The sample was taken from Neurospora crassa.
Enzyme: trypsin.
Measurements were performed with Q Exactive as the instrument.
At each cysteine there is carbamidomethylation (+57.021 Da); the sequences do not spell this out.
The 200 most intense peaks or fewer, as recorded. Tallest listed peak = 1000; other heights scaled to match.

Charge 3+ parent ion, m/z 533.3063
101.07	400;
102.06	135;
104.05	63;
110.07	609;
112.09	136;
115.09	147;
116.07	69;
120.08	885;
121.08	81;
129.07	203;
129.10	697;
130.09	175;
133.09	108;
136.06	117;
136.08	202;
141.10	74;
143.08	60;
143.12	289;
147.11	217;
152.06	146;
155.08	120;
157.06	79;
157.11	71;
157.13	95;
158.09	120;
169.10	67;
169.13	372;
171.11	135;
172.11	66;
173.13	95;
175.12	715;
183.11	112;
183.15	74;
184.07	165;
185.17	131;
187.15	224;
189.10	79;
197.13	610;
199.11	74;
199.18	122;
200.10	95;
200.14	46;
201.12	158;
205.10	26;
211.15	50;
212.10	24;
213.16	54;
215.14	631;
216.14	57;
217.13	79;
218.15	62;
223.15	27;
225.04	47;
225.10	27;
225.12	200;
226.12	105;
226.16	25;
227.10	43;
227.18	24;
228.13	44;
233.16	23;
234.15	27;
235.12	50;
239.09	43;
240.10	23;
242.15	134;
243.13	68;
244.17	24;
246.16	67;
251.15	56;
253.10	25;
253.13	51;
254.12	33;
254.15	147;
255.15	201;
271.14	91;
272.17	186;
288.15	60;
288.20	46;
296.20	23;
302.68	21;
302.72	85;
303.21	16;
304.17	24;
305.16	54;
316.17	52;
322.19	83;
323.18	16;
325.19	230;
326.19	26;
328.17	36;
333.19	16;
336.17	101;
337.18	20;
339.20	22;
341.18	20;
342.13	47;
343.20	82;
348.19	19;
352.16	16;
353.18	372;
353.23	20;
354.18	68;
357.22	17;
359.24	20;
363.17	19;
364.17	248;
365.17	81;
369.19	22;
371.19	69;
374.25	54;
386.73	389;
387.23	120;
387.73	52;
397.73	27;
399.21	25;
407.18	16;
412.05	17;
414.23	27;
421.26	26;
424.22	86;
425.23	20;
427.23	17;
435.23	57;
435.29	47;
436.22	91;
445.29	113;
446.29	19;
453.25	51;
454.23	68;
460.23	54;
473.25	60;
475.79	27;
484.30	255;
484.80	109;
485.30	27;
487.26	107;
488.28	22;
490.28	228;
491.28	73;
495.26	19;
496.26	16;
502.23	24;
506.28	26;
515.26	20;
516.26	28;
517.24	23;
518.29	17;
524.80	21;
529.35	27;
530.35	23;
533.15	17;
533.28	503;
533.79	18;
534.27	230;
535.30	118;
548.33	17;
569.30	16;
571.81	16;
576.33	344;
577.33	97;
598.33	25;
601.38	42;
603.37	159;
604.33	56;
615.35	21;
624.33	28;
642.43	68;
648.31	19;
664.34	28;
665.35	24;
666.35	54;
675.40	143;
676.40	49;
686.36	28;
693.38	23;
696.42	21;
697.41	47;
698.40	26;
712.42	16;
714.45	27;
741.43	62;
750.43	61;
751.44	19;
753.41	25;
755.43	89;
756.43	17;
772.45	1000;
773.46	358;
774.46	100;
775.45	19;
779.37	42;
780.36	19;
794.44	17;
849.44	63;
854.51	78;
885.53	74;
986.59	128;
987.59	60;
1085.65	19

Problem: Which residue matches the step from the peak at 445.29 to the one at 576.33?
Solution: It works out to 131.04, which fits methionine (M) (residue mass 131.04).

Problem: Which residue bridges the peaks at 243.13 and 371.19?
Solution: The residue matching the gap of 128.06 is glutamine (Q), residue mass 128.06.

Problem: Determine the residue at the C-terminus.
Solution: Arginine, written R.

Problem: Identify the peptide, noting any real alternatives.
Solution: EIQAAVTIPVMAKAR
Probability correct: 0.99

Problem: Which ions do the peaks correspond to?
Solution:
* 175.12 = y1
* 246.16 = y2
* 374.25 = y3
* 445.29 = y4
* 576.33 = y5
* 675.40 = y6
* 772.45 = y7
* 386.73 = y7(2+)
* 885.53 = y8
* 986.59 = y9
* 1085.65 = y10
* 243.13 = b2
* 371.19 = b3
* 157.11 = y1-H2O
* 158.09 = y1-NH3
* 357.22 = y3-NH3
* 755.43 = y7-NH3
* 225.12 = b2-H2O
* 353.18 = b3-H2O
* 424.22 = b4-H2O
* 495.26 = b5-H2O
* 102.06 = a1
* 215.14 = a2
* 343.20 = a3
* 242.15 = int. AAV
* 271.14 = int. QAA
* 101.07 = immonium Q
* 104.05 = immonium M
* 112.09 = immonium R-NH3
* 216.14 = a2 M+1
* 354.18 = b3-H2O M+1
* 387.23 = y7(2+) M+1
* 387.73 = y7(2+) M+2
* 425.23 = b4-H2O M+1
* 446.29 = y4 M+1
* 577.33 = y5 M+1
* 676.40 = y6 M+1
* 756.43 = y7-NH3 M+1
* 773.46 = y7 M+1
* 774.46 = y7 M+2
* 987.59 = y9 M+1

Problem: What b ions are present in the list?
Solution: b2 and b3.

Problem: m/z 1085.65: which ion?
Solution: Ion y10 is the peak at m/z 1085.65: the last 10 residues (VTIPVMAKAR), charge 1+.

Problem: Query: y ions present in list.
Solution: y1, y2, y3, y4, y5, y6, y7, y8, y9 and y10.

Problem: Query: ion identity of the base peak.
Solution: The ion y7 gives the peak at m/z 772.45; it corresponds to the last 7 residues (PVMAKAR), charge 1+.